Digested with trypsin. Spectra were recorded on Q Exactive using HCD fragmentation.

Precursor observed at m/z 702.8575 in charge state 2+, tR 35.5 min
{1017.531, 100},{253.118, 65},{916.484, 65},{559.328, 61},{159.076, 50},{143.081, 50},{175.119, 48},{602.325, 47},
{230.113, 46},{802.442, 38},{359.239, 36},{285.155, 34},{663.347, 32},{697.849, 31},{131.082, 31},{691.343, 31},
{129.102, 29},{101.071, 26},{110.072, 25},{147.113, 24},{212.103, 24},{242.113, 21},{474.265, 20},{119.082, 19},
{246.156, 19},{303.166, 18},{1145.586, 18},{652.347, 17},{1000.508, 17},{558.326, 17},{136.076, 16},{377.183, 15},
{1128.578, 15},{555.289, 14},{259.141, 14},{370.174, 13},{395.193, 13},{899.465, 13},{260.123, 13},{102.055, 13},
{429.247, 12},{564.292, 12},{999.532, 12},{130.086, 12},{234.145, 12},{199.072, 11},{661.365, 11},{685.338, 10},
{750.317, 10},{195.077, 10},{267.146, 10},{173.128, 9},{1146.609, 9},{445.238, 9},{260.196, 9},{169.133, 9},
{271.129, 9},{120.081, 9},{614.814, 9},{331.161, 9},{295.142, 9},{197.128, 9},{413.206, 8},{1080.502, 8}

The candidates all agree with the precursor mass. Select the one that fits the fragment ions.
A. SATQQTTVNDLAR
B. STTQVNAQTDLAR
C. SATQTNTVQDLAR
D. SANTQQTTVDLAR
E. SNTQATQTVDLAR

Answer: C, SATQTNTVQDLAR.

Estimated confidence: very high
Interpreted peaks: 101.071 = Q immonium; 131.082 = a2+; 159.076 = b2+; 175.119 = y1+; 212.103 = int(TQ-H2O); 230.113 = int(TQ); 242.113 = b3-H2O+; 246.156 = y2+; 260.123 = b3+; 331.161 = int(TQT); 359.239 = y3+; 370.174 = b4-H2O+; 474.265 = y4+; 564.292 = y10-H2O++; 602.325 = y5+; 614.814 = y11-H2O++; 802.442 = y7+; 899.465 = y8-NH3+; 916.484 = y8+; 1000.508 = y9-NH3+; 1017.531 = y9+; 1145.586 = y10+